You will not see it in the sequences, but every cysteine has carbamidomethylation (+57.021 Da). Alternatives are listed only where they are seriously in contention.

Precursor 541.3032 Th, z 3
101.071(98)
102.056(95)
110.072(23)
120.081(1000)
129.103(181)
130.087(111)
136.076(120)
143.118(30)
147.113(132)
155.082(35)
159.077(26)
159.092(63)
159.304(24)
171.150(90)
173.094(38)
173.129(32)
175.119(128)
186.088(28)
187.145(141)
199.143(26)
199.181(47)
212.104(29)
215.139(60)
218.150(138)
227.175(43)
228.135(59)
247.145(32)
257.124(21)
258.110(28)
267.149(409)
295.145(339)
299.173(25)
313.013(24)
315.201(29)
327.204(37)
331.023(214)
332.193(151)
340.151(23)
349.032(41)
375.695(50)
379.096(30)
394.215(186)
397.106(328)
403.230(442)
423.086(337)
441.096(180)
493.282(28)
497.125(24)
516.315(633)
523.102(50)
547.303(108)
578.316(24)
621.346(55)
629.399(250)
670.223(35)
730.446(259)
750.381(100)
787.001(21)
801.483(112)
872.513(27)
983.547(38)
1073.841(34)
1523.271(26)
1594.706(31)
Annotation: imm(Q) (101.071), imm(E) (102.056), imm(F) (120.081), y1-H2O (129.103), y1-NH3 (130.087), y1 (147.113), int(AT-H2O) (155.082), int(VV-CO) (171.150), int(AT) (173.094), int(AN) (186.088), int(TL-CO) (187.145), int(VV) (199.143), int(LL-CO) (199.181), int(TL) (215.139), y2 (218.150), int(LL) (227.175), int(VQ) (228.135), int(FV) (247.145), int(ANA) (257.124), int(QE) (258.110), a2 (267.149), b2 (295.145), int(LAN) (299.173), y6++ (315.201), int(VVQ) (327.204), y3 (332.193), b3 (394.215), y4 (403.230), b4 (493.282), y5 (516.315), b5 (621.346), y6 (629.399), y7 (730.446), b6 (750.381), y8 (801.483), y9 (872.513), y10-H2O (983.547)
First choice: FFVVQEAATLLANAK
Probability correct: 0.99
Mods: none
Elemental formula: C76H120N18O21
Theoretical neutral mass: 1620.8875 Da
Matched intensity: 73%
Cleavages seen: 13 of 14
Taxon: Trypanosoma brucei

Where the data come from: Organism(s): Trypanosoma brucei. Recorded for this sample: material: cells; time: bloodstream form. Digest: trypsin. Instrument of acquisition: Q Exactive. Where isotope peaks gave a fragment's charge, it was converted to its singly charged m/z.